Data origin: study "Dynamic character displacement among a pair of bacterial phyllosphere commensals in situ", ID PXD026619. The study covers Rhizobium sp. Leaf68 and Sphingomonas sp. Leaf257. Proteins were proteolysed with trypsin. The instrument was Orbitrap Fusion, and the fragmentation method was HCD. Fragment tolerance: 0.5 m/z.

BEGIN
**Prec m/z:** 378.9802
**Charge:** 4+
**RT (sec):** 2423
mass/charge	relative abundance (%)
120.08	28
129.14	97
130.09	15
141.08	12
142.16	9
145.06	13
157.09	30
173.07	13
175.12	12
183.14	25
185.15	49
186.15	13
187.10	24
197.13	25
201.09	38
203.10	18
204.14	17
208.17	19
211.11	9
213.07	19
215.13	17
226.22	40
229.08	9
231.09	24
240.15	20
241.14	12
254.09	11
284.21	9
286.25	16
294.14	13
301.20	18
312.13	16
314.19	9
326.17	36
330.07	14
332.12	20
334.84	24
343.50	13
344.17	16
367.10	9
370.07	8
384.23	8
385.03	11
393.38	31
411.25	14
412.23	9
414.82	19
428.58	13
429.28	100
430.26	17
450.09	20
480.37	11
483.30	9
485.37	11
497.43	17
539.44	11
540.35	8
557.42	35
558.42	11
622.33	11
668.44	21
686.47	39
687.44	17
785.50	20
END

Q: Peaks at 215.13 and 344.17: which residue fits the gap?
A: The gap comes to 129.04. The residue that fits is glutamate (E), residue mass 129.04.

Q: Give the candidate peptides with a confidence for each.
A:
- LTEVTALVEKPKGK: 0.99

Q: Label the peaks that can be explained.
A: 204.14 (y2), 332.12 (y3), 429.28 (y4), 557.42 (y5), 686.47 (y6), 785.50 (y7), 393.38 (y7²⁺), 450.09 (y8²⁺), 485.37 (y9²⁺), 215.13 (b2), 344.17 (b3), 129.14 (y1-H2O), 314.19 (y3-H2O), 411.25 (y4-H2O), 668.44 (y6-H2O), 384.23 (y7-H2O²⁺), 197.13 (b2-H2O), 326.17 (b3-H2O), 187.10 (y2-NH3 or a2), 430.26 (y4 iso1), 558.42 (y5 iso1), 687.44 (y6 iso1)

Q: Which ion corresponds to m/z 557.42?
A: The peak at m/z 557.42 belongs to y5, i.e. the last 5 residues (KPKGK), charge 1+.

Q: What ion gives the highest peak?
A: It is y4 at m/z 429.28: the last 4 residues (PKGK), charge 1+.

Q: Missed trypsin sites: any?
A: 1: after K12.